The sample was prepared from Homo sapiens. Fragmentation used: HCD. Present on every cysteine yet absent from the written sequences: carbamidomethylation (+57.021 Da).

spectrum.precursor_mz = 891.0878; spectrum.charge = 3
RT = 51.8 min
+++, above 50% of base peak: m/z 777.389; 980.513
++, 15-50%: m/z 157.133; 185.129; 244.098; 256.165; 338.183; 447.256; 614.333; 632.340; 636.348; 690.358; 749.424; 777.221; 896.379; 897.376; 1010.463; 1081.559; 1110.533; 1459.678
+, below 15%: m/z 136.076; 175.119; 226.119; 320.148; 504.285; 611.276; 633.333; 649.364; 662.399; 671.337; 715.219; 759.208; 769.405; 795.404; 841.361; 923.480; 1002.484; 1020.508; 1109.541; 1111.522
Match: (carb)-IAFTQYPQYSCSTTGSSLNAIYR [highly likely, 90%]
Mods: carbamylation on the N-terminus | Error: +1.2 ppm | Intensity explained: 25% | Measured neutral mass: 2670.242 Da | Order taken from the database: I1-T13, N19-I21
Ions assigned: y(1) = 175.119, y(2) = 338.183, y(5) = 636.348, y(6) = 749.424, y(8) = 923.480, y(9) = 980.513, y(10) = 1081.559, immonium Y = 136.076